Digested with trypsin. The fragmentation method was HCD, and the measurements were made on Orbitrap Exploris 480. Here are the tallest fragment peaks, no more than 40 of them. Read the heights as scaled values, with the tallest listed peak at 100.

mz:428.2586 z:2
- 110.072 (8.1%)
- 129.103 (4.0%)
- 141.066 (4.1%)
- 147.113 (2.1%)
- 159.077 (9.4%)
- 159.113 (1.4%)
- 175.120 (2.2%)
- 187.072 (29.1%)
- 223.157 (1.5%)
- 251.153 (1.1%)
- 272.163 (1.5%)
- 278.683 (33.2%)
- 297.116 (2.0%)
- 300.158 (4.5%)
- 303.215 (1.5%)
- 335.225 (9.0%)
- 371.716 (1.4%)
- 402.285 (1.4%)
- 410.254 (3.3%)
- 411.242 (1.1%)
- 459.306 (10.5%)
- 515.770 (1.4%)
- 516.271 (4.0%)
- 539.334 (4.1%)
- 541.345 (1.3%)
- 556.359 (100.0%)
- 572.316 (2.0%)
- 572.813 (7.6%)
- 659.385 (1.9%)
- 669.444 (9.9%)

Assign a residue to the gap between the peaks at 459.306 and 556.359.
The distance between the peaks is 97.053, which fits the residue mass of proline (P), 97.053.

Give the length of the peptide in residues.
It contains 8 residues.

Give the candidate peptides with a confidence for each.
1. GELPGVRK (firm)

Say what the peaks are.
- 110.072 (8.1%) ?
- 129.103 (4.0%) y1-H2O
- 141.066 (4.1%) ?
- 147.113 (2.1%) y1
- 159.077 (9.4%) a2
- 159.113 (1.4%) ?
- 175.120 (2.2%) ?
- 187.072 (29.1%) b2
- 223.157 (1.5%) ?
- 251.153 (1.1%) ?
- 272.163 (1.5%) a3
- 278.683 (33.2%) y5^2
- 297.116 (2.0%) ?
- 300.158 (4.5%) b3
- 303.215 (1.5%) y2
- 335.225 (9.0%) y6^2
- 371.716 (1.4%) ?
- 402.285 (1.4%) y3
- 410.254 (3.3%) internal-PGVR
- 411.242 (1.1%) ?
- 459.306 (10.5%) y4
- 515.770 (1.4%) ?
- 516.271 (4.0%) ?
- 539.334 (4.1%) y5-NH3
- 541.345 (1.3%) ?
- 556.359 (100.0%) y5
- 572.316 (2.0%) ?
- 572.813 (7.6%) ?
- 659.385 (1.9%) ?
- 669.444 (9.9%) y6